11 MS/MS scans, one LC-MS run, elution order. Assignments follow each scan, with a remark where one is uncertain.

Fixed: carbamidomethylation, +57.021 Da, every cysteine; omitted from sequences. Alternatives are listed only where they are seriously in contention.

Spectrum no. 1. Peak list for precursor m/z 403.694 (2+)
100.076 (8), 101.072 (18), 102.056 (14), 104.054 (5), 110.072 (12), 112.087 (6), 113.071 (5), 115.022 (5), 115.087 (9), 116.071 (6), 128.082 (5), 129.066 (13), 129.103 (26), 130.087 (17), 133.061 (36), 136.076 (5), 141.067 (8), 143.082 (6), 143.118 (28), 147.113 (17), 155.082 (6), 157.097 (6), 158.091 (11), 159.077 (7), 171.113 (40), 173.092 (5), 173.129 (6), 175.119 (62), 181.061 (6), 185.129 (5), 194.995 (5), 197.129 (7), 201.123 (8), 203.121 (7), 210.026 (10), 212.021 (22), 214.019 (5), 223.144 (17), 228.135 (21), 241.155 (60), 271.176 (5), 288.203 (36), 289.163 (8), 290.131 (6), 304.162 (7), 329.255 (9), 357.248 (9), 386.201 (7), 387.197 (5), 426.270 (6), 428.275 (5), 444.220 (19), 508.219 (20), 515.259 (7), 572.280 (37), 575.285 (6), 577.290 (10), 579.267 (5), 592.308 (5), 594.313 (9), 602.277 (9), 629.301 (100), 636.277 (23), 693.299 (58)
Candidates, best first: {"LGGAGM[+15.9949]ER": "99%"}
PTMs: oxidation on M6; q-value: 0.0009; Source protein: Heterogeneous nuclear ribonucleoprotein M (HNRNPM, P52272); Protein's organism: Homo sapiens
Matched peaks: 629.301 -> y7-CH4SO; 175.119 -> y1; 693.299 -> y7; 171.113 -> b2; 572.280 -> y6-CH4SO; 143.118 -> a2; 636.277 -> y6; 228.135 -> b3; 508.219 -> y4; 444.220 -> y4-CH4SO; 102.056 -> immonium E; 158.091 -> y1-NH3; 515.259 -> y5-CH4SO; 304.162 -> y2; 112.087 -> immonium R-NH3; 290.131 -> y5^2; 104.054 -> immonium M; 387.197 -> y3-CH4SO

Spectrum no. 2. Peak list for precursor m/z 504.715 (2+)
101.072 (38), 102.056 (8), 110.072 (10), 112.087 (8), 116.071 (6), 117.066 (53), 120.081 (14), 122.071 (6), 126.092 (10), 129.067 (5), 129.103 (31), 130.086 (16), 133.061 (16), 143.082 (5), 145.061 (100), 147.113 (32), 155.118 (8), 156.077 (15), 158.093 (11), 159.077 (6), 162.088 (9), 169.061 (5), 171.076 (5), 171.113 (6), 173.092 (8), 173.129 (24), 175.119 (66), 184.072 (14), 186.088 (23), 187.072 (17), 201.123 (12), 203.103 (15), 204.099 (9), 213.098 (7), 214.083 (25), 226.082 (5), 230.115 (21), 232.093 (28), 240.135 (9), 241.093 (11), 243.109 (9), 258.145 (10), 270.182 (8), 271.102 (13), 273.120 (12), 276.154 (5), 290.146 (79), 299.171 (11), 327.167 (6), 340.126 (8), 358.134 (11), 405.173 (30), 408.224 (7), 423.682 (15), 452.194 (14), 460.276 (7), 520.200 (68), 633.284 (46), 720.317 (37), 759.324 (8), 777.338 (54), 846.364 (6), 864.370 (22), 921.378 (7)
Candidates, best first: {"SGSGSIDDDR": "99%"}
PTMs: none; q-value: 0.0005; Source protein: GRB10-interacting GYF protein 2 (GIGYF2, Q6Y7W6); Protein's organism: Homo sapiens
Matched peaks: 145.061 -> b2; 290.146 -> y2; 520.200 -> y4; 175.119 -> y1; 777.338 -> y7; 117.066 -> a2; 633.284 -> y5; 720.317 -> y6; 405.173 -> y3; 232.093 -> b3; 214.083 -> b3-H2O; 173.129 -> int. SI-CO; 864.370 -> y8; 423.682 -> y8-H2O^2; 452.194 -> y9-H2O^2; 271.102 -> b4-H2O; 273.120 -> y2-NH3; 201.123 -> int. SI; 158.093 -> y1-NH3; 358.134 -> b5-H2O; 258.145 -> int. GSI; 204.099 -> a3; 240.135 -> int. GSI-H2O; 759.324 -> y7-H2O; 112.087 -> immonium R-NH3; 846.364 -> y8-H2O

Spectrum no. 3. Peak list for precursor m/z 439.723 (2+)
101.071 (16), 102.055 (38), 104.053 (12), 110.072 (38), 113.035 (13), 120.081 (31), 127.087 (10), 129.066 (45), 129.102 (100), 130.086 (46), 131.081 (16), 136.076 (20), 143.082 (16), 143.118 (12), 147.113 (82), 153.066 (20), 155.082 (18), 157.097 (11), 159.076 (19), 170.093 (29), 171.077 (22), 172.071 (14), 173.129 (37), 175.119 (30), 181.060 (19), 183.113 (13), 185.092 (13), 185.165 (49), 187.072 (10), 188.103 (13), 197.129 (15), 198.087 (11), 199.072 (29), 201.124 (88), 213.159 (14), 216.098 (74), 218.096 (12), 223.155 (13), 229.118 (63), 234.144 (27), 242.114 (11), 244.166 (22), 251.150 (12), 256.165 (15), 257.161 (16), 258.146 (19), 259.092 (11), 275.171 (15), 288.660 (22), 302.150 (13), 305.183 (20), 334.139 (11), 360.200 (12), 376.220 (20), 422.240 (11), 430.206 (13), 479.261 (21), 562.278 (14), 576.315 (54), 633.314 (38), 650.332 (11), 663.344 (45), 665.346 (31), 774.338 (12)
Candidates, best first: {"TNSPGFQK": "99%"}
PTMs: none; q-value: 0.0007; Source protein: RNA-binding protein 26 (RBM26, Q5T8P6); Protein's organism: Homo sapiens
Matched peaks: 129.102 -> y1-H2O; 147.113 -> y1; 216.098 -> b2; 576.315 -> y5; 130.086 -> y1-NH3; 663.344 -> y6; 120.081 -> immonium F; 199.072 -> b2-NH3; 288.660 -> y5^2; 479.261 -> y4; 258.146 -> y2-NH3; 101.071 -> immonium Q; 257.161 -> y2-H2O; 275.171 -> y2; 430.206 -> int. PGFQ; 302.150 -> int. PGF; 188.103 -> a2; 198.087 -> b2-H2O; 242.114 -> int. SPG; 422.240 -> y3

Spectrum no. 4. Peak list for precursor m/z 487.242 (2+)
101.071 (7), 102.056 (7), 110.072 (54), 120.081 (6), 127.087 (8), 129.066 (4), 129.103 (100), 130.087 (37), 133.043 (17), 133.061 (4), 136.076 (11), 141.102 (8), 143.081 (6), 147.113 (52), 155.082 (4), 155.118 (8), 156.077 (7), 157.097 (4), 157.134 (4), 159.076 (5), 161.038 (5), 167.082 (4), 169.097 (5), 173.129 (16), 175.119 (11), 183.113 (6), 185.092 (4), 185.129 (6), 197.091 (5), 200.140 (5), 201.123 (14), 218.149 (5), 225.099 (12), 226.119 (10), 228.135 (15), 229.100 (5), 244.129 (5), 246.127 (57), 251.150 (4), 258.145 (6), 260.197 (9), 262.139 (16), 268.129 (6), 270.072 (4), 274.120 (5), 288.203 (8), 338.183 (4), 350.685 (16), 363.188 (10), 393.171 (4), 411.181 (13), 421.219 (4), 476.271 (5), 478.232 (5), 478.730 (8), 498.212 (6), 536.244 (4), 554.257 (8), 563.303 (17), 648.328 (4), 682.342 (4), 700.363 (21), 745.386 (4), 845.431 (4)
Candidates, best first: {"CLHSLTDK": "99%"}
PTMs: only the fixed ones; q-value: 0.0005; Source protein: Symplekin (SYMPK, Q92797); Protein's organism: Homo sapiens
Matched peaks: 129.103 -> y1-H2O; 246.127 -> a2; 110.072 -> immonium H; 147.113 -> y1; 130.087 -> y1-NH3; 700.363 -> y6; 563.303 -> y5; 133.043 -> a1; 262.139 -> y2; 350.685 -> y6^2; 173.129 -> int. SL-CO; 201.123 -> int. SL; 411.181 -> b3; 225.099 -> int. HS; 363.188 -> y3; 478.730 -> precursor-NH3^2; 183.113 -> int. SL-H2O; 498.212 -> b4; 476.271 -> y4; 478.232 -> precursor-H2O^2; 244.129 -> y2-H2O; 274.120 -> b2; 338.183 -> int. LHS; 393.171 -> b3-H2O; 251.150 -> int. LH

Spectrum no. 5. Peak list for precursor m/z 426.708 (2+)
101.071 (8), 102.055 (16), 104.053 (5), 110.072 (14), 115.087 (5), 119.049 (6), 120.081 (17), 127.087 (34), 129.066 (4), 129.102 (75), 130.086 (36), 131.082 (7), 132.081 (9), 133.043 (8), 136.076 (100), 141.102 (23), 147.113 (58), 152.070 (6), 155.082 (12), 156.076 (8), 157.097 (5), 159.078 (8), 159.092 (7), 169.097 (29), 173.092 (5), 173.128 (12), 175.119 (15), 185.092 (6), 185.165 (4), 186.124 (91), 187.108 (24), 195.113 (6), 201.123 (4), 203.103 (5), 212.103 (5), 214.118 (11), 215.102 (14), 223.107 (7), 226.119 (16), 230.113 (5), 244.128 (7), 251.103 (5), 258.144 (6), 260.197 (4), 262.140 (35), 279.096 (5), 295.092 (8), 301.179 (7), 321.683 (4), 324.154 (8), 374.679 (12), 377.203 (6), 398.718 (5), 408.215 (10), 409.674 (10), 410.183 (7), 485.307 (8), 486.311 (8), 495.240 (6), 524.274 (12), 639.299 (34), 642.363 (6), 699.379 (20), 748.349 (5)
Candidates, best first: {"NVDVYDK": "90%"}
PTMs: none; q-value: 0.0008; Source protein: Eukaryotic translation initiation factor 4 gamma 2 (EIF4G2, P78344); Protein's organism: Homo sapiens
Matched peaks: 136.076 -> immonium Y; 186.124 -> a2; 129.102 -> y1-H2O; 147.113 -> y1; 130.086 -> y1-NH3; 262.140 -> y2; 639.299 -> y5; 524.274 -> y4; 214.118 -> b2; 244.128 -> y2-H2O

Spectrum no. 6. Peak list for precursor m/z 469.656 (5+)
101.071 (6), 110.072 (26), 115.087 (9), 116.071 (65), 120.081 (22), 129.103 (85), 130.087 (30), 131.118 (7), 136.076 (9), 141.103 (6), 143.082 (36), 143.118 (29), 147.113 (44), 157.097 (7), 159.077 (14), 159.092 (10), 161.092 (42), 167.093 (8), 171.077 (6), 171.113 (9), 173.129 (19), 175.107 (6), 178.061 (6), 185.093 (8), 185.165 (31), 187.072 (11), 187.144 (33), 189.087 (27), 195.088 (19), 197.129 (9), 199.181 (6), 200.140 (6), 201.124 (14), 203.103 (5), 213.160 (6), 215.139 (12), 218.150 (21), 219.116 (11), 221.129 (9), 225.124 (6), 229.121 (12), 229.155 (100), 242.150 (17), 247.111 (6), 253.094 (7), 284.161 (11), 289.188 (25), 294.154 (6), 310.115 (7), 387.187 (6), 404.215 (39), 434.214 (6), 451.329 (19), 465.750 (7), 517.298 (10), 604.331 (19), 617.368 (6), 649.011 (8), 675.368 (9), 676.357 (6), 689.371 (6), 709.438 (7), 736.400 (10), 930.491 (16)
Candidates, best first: {"STLVGHDTFTKVKPSAASIDAAK": "90%"}
PTMs: none; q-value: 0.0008; Source protein: Streptavidin (P22629); Protein's organism: Streptomyces avidinii
Matched peaks: 129.103 -> y1-H2O; 147.113 -> y1; 161.092 -> a2; 404.215 -> y4; 130.087 -> y1-NH3; 189.087 -> b2; 110.072 -> immonium H; 289.188 -> y3; 120.081 -> immonium F; 218.150 -> y2; 604.331 -> y6; 930.491 -> y10; 201.124 -> y2-NH3; 284.161 -> b3-H2O; 517.298 -> y5; 675.368 -> y7; 465.750 -> y10^2; 310.115 -> int. GHD; 200.140 -> y2-H2O; 171.077 -> b2-H2O; 294.154 -> y6-NH3^2; 387.187 -> y4-NH3

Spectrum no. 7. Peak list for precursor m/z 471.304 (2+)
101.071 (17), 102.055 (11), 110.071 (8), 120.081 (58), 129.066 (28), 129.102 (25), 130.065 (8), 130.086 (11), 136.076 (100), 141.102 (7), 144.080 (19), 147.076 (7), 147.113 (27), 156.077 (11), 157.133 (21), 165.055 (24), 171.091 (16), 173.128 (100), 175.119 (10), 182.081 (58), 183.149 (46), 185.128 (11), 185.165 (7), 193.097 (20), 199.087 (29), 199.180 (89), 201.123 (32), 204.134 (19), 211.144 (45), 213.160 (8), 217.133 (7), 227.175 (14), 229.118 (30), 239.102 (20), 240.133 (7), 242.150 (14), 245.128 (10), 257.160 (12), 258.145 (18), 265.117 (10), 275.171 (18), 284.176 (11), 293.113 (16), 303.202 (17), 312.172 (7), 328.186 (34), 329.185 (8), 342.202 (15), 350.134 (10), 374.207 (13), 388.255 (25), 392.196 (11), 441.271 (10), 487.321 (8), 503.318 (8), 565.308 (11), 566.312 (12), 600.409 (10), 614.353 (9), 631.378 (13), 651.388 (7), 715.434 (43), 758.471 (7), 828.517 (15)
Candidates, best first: {"IIDLVLQK": "99%"}
PTMs: none; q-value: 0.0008; Source protein: Importin-8 (IPO8, O15397); Protein's organism: Homo sapiens
Matched peaks: 199.180 -> a2; 715.434 -> y6; 328.186 -> int. DLV; 147.113 -> y1; 129.102 -> y1-H2O; 388.255 -> y3; 258.145 -> y2-NH3; 275.171 -> y2; 101.071 -> immonium Q; 828.517 -> y7; 342.202 -> b3; 227.175 -> b2; 257.160 -> y2-H2O; 130.086 -> y1-NH3; 600.409 -> y5; 441.271 -> int. IDLV; 487.321 -> y4

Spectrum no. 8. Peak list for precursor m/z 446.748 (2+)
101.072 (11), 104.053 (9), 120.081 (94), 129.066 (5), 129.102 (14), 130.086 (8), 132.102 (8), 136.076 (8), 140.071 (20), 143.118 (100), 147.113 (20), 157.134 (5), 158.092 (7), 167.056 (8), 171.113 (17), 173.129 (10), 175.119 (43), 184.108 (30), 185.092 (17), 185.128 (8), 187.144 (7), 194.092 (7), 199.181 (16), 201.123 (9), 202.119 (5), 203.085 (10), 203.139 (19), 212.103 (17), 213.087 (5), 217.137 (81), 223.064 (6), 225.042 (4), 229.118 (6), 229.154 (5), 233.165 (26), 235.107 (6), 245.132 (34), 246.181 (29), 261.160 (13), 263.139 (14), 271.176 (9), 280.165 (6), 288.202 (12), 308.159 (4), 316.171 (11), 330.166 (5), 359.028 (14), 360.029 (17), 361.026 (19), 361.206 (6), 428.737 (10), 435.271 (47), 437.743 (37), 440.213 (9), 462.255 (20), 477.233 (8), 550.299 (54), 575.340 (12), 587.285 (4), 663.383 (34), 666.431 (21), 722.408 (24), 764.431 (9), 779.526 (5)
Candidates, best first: {"QTLDFLR": "99%"}
PTMs: none; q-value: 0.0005; Source protein: Nipped-B-like protein (NIPBL, Q6KC79); Protein's organism: Homo sapiens
Matched peaks: 120.081 -> immonium F; 550.299 -> y4; 435.271 -> y3; 175.119 -> y1; 437.743 -> precursor-H2O^2; 663.383 -> y5; 212.103 -> b2-H2O; 288.202 -> y2; 101.072 -> a1; 764.431 -> y6; 271.176 -> y2-NH3; 440.213 -> b4-H2O; 477.233 -> int. TLDF; 158.092 -> y1-NH3; 213.087 -> b2-NH3; 202.119 -> a2; 330.166 -> int. TLD; 587.285 -> b5-H2O

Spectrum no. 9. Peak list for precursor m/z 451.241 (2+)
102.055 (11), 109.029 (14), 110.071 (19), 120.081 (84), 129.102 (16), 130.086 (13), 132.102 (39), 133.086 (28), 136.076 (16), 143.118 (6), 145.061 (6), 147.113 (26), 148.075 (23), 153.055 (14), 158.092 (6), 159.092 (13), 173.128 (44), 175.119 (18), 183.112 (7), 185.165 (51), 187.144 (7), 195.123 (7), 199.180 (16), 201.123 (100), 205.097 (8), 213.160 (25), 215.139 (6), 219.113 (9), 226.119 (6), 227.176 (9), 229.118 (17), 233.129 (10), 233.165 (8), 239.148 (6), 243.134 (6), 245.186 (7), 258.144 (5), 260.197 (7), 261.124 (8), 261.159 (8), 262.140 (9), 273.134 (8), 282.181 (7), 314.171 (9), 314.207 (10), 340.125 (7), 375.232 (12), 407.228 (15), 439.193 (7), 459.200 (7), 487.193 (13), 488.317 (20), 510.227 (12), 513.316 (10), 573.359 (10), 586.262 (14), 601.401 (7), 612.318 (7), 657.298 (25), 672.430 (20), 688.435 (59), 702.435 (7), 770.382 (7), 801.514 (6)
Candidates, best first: no confident match

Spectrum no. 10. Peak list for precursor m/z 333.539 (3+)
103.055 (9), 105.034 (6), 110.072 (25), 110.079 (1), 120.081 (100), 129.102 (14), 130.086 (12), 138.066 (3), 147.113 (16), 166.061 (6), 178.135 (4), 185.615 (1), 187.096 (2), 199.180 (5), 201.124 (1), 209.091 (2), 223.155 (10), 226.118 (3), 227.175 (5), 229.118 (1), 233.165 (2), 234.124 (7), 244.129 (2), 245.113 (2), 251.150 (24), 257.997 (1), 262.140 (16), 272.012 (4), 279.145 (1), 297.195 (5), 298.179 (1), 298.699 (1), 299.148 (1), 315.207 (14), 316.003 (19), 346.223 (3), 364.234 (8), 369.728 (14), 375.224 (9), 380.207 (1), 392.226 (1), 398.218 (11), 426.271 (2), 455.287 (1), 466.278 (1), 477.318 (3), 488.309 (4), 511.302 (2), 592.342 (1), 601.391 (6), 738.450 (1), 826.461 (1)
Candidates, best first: {"FLHLLLDK": "99%"}
PTMs: none; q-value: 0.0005; Source protein: Dedicator of cytokinesis protein 7 (DOCK7, Q96N67); Protein's organism: Homo sapiens
Matched peaks: 120.081 -> immonium F; 110.072 -> immonium H; 251.150 -> int. LH; 262.140 -> y2; 147.113 -> y1; 129.102 -> y1-H2O; 369.728 -> y6^2; 130.086 -> y1-NH3; 398.218 -> b3; 223.155 -> int. LH-CO; 375.224 -> y3; 364.234 -> int. LHL; 601.391 -> y5; 199.180 -> int. LL-CO; 227.175 -> int. LL; 488.309 -> y4; 477.318 -> int. LHLL; 244.129 -> y2-H2O; 233.165 -> a2; 426.271 -> y7^2; 511.302 -> b4; 245.113 -> y2-NH3; 738.450 -> y6; 380.207 -> b3-H2O; 229.118 -> int. LD; 201.124 -> int. LD-CO; 455.287 -> int. LLLD

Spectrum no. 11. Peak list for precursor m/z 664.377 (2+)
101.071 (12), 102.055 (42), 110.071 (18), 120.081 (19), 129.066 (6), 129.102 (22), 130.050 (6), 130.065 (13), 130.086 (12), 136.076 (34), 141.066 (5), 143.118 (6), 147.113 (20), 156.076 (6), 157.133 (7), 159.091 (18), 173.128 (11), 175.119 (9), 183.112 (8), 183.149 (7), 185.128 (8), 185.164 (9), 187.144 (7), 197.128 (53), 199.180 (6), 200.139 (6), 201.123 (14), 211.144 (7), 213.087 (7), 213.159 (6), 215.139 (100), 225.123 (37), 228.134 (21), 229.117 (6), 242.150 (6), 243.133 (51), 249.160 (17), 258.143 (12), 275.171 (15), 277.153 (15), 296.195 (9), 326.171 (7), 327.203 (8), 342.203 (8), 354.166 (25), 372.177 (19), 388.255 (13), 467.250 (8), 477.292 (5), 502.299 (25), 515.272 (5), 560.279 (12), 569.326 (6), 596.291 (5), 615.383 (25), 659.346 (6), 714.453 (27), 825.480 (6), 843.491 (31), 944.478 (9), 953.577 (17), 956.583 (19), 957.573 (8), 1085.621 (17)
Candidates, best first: {"ELELEVINLQK": "99%"}
PTMs: none; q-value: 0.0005; Source protein: Chromosome-associated kinesin KIF4A (KIF4A, O95239); Protein's organism: Homo sapiens
Matched peaks: 215.139 -> a2; 243.133 -> b2; 102.055 -> a1; 225.123 -> b2-H2O; 843.491 -> y7; 714.453 -> y6; 354.166 -> b3-H2O; 615.383 -> y5; 502.299 -> y4; 129.102 -> y1-H2O; 228.134 -> int. IN; 147.113 -> y1; 372.177 -> b3; 956.583 -> y8; 1085.621 -> y9; 275.171 -> y2; 201.123 -> int. EV-CO; 388.255 -> y3; 130.086 -> y1-NH3; 101.071 -> immonium Q; 258.143 -> y2-NH3; 185.164 -> int. VI-CO; 467.250 -> b4-H2O; 327.203 -> int. VIN; 342.203 -> int. LEV; 229.117 -> int. EV; 200.139 -> int. IN-CO; 242.150 -> int. LQ; 213.159 -> int. VI; 825.480 -> y7-H2O; 596.291 -> b5-H2O

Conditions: Sample source (organism): Homo sapiens. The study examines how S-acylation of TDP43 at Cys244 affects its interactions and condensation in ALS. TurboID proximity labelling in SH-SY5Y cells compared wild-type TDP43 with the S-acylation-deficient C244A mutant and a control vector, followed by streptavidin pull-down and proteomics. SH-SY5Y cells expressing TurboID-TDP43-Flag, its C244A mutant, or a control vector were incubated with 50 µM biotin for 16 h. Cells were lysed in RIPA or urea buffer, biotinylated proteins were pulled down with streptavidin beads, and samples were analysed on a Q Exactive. Sample details: strain: SH-SY5Y; material: cells; genotype: TurboID-TDP43 wild type; extract: streptavidin pull-down. Enzymatic digestion was performed using trypsin. The fragmentation method was HCD, and the measurements were made on Q Exactive.